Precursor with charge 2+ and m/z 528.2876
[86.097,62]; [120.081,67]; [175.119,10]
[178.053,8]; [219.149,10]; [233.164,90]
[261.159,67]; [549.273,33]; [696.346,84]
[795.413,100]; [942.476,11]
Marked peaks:
m/z 795.413: y6
m/z 233.164: a2
m/z 696.346: y5
m/z 261.159: b2
m/z 120.081: F immonium
m/z 86.097: L/I immonium
m/z 549.273: y4
m/z 942.476: y7
m/z 175.119: y1
Interpretation: LFVFSTWR
Est. probability: 99%
Chemical formula: C53H74N12O11 | Precursor mass error: +0.6 ppm | Explained intensity: 97% | Bond coverage: 5 of 7 | From protein: Phenylacetic acid degradation protein PaaC (RAM_07955, A0A9R0NT28) | Measured neutral mass: 1054.561 Da | Residues the ladder does not order: S5-W7

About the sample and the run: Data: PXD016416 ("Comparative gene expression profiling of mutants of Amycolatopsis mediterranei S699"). Organism of origin: Amycolatopsis mediterranei S699. Experimental condition: material: cells. The digest was prepared with trypsin. The instrument used was Q Exactive.